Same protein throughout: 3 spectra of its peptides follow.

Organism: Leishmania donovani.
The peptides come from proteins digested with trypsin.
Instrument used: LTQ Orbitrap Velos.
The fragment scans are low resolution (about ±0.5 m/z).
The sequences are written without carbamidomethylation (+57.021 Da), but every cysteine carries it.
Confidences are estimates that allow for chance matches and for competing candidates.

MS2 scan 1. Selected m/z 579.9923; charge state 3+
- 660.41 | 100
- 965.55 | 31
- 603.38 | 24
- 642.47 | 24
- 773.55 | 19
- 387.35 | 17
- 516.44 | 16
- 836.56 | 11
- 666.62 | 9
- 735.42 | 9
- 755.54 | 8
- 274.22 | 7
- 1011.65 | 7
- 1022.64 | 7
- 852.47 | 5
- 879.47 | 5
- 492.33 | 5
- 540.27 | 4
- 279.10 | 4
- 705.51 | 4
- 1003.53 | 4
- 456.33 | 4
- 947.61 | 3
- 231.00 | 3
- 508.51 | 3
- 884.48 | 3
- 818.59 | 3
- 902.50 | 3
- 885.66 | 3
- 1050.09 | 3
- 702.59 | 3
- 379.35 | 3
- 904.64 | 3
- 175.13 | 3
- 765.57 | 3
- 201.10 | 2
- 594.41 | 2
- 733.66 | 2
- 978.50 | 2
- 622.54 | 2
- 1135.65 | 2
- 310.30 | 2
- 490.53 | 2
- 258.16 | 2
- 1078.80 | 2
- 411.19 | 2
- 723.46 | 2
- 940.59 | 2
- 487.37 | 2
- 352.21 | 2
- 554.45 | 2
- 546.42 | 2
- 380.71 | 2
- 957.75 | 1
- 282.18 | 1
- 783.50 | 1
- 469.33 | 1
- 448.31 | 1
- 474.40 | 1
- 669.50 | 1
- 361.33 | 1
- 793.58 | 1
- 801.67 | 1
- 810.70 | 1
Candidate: ISGLHQVTELGSELVR - 99%
Assignments:
- 660.41 | 100 (y6)
- 965.55 | 31 (b9)
- 603.38 | 24 (y5)
- 642.47 | 24 (y6-H2O)
- 773.55 | 19 (y7)
- 387.35 | 17 (y3)
- 516.44 | 16 (y4)
- 836.56 | 11 (b8)
- 666.62 | 9 (?)
- 735.42 | 9 (b7)
- 755.54 | 8 (y7-H2O)
- 274.22 | 7 (y2)
- 1011.65 | 7 (?)
- 1022.64 | 7 (?)
- 852.47 | 5 (?)
- 879.47 | 5 (?)
- 492.33 | 5 (?)
- 540.27 | 4 (?)
- 279.10 | 4 (?)
- 705.51 | 4 (?)
- 1003.53 | 4 (y9)
- 456.33 | 4 (?)
- 947.61 | 3 (b9-H2O)
- 231.00 | 3 (?)
- 508.51 | 3 (?)
- 884.48 | 3 (y8-H2O)
- 818.59 | 3 (b8-H2O)
- 902.50 | 3 (y8)
- 885.66 | 3 (?)
- 1050.09 | 3 (?)
- 702.59 | 3 (?)
- 379.35 | 3 (?)
- 904.64 | 3 (?)
- 175.13 | 3 (y1)
- 765.57 | 3 (?)
- 201.10 | 2 (b2)
- 594.41 | 2 (?)
- 733.66 | 2 (?)
- 978.50 | 2 (?)
- 622.54 | 2 (?)
- 1135.65 | 2 (b11)
- 310.30 | 2 (?)
- 490.53 | 2 (?)
- 258.16 | 2 (?)
- 1078.80 | 2 (?)
- 411.19 | 2 (?)
- 723.46 | 2 (?)
- 940.59 | 2 (?)
- 487.37 | 2 (?)
- 352.21 | 2 (?)
- 554.45 | 2 (?)
- 546.42 | 2 (?)
- 380.71 | 2 (?)
- 957.75 | 1 (?)
- 282.18 | 1 (?)
- 783.50 | 1 (?)
- 469.33 | 1 (?)
- 448.31 | 1 (?)
- 474.40 | 1 (?)
- 669.50 | 1 (?)
- 361.33 | 1 (?)
- 793.58 | 1 (?)
- 801.67 | 1 (?)
- 810.70 | 1 (?)

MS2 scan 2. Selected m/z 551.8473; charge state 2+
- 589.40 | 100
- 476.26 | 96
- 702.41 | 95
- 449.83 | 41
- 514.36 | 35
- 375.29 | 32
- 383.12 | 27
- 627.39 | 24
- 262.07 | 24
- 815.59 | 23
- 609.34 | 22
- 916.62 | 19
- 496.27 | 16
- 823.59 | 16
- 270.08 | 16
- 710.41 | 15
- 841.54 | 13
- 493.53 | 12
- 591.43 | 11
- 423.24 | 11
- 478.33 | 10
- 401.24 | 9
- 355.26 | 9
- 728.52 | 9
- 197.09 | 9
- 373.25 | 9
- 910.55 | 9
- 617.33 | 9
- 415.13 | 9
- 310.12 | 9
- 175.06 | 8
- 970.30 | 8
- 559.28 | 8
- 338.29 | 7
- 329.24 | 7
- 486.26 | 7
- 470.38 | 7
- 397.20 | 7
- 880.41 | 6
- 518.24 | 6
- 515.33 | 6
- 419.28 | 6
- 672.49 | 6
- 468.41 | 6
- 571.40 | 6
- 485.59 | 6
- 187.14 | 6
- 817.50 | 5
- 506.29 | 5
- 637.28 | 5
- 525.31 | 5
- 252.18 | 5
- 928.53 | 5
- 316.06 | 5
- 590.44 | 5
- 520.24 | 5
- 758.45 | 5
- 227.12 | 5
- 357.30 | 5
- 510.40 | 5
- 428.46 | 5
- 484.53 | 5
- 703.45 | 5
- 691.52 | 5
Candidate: VSTILITLSR - 99%
Assignments:
- 589.40 | 100 (y5)
- 476.26 | 96 (y4)
- 702.41 | 95 (y6)
- 449.83 | 41 (y8-H2O++)
- 514.36 | 35 (b5)
- 375.29 | 32 (y3)
- 383.12 | 27 (b4-H2O)
- 627.39 | 24 (b6)
- 262.07 | 24 (y2)
- 815.59 | 23 (y7)
- 609.34 | 22 (b6-H2O)
- 916.62 | 19 (y8)
- 496.27 | 16 (b5-H2O)
- 823.59 | 16 (b8-H2O)
- 270.08 | 16 (b3-H2O)
- 710.41 | 15 (b7-H2O)
- 841.54 | 13 (b8)
- 493.53 | 12 (?)
- 591.43 | 11 (?)
- 423.24 | 11 (?)
- 478.33 | 10 (?)
- 401.24 | 9 (b4)
- 355.26 | 9 (?)
- 728.52 | 9 (b7)
- 197.09 | 9 (?)
- 373.25 | 9 (a4)
- 910.55 | 9 (b9-H2O)
- 617.33 | 9 (?)
- 415.13 | 9 (?)
- 310.12 | 9 (?)
- 175.06 | 8 (y1)
- 970.30 | 8 (?)
- 559.28 | 8 (?)
- 338.29 | 7 (?)
- 329.24 | 7 (?)
- 486.26 | 7 (?)
- 470.38 | 7 (?)
- 397.20 | 7 (?)
- 880.41 | 6 (?)
- 518.24 | 6 (?)
- 515.33 | 6 (b5 iso1)
- 419.28 | 6 (?)
- 672.49 | 6 (?)
- 468.41 | 6 (?)
- 571.40 | 6 (y5-H2O)
- 485.59 | 6 (?)
- 187.14 | 6 (b2)
- 817.50 | 5 (?)
- 506.29 | 5 (?)
- 637.28 | 5 (?)
- 525.31 | 5 (?)
- 252.18 | 5 (?)
- 928.53 | 5 (b9)
- 316.06 | 5 (?)
- 590.44 | 5 (y5 iso1)
- 520.24 | 5 (?)
- 758.45 | 5 (?)
- 227.12 | 5 (?)
- 357.30 | 5 (y3-H2O)
- 510.40 | 5 (?)
- 428.46 | 5 (?)
- 484.53 | 5 (?)
- 703.45 | 5 (y6 iso1)
- 691.52 | 5 (?)

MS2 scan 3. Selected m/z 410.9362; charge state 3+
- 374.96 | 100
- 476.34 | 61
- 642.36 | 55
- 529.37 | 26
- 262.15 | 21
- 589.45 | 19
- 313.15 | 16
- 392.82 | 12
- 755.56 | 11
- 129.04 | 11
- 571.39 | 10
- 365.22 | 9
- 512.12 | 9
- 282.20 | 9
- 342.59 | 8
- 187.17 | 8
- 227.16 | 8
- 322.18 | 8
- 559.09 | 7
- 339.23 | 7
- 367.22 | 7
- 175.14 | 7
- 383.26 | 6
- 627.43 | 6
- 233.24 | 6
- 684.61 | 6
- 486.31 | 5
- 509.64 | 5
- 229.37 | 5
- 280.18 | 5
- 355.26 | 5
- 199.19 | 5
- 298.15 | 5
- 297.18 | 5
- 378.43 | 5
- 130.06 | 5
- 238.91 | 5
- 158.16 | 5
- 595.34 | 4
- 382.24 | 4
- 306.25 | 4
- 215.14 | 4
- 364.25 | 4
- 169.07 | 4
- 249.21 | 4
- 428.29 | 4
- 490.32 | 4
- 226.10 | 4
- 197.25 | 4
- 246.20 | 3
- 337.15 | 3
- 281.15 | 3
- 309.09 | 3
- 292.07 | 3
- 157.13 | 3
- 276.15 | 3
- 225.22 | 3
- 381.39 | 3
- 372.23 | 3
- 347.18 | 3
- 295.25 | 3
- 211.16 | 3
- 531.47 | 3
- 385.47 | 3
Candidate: KVSTILITLSR - 99%
Assignments:
- 374.96 | 100 (?)
- 476.34 | 61 (y4)
- 642.36 | 55 (b6)
- 529.37 | 26 (b5)
- 262.15 | 21 (y2)
- 589.45 | 19 (y5)
- 313.15 | 16 (b6-H2O++ or b6-NH3++)
- 392.82 | 12 (?)
- 755.56 | 11 (b7)
- 129.04 | 11 (?)
- 571.39 | 10 (y5-H2O)
- 365.22 | 9 (?)
- 512.12 | 9 (?)
- 282.20 | 9 (?)
- 342.59 | 8 (?)
- 187.17 | 8 (?)
- 227.16 | 8 (?)
- 322.18 | 8 (?)
- 559.09 | 7 (?)
- 339.23 | 7 (?)
- 367.22 | 7 (?)
- 175.14 | 7 (y1)
- 383.26 | 6 (?)
- 627.43 | 6 (?)
- 233.24 | 6 (?)
- 684.61 | 6 (?)
- 486.31 | 5 (?)
- 509.64 | 5 (?)
- 229.37 | 5 (?)
- 280.18 | 5 (?)
- 355.26 | 5 (?)
- 199.19 | 5 (?)
- 298.15 | 5 (b3-NH3)
- 297.18 | 5 (b3-H2O)
- 378.43 | 5 (?)
- 130.06 | 5 (?)
- 238.91 | 5 (?)
- 158.16 | 5 (?)
- 595.34 | 4 (?)
- 382.24 | 4 (?)
- 306.25 | 4 (?)
- 215.14 | 4 (?)
- 364.25 | 4 (?)
- 169.07 | 4 (?)
- 249.21 | 4 (?)
- 428.29 | 4 (?)
- 490.32 | 4 (?)
- 226.10 | 4 (?)
- 197.25 | 4 (?)
- 246.20 | 3 (?)
- 337.15 | 3 (?)
- 281.15 | 3 (?)
- 309.09 | 3 (?)
- 292.07 | 3 (?)
- 157.13 | 3 (y1-H2O)
- 276.15 | 3 (?)
- 225.22 | 3 (?)
- 381.39 | 3 (?)
- 372.23 | 3 (?)
- 347.18 | 3 (?)
- 295.25 | 3 (y5++)
- 211.16 | 3 (b2-NH3)
- 531.47 | 3 (?)
- 385.47 | 3 (?)

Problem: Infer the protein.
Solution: Alba family protein (CGC20_21265, A0A3S7X842).

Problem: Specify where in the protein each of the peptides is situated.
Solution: ISGLHQVTELGSELVR (84-99), KVSTILITLSR (119-129), VSTILITLSR (120-129).

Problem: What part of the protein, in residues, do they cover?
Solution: The sequence coverage is 27 of 205 residues, equal to 13%.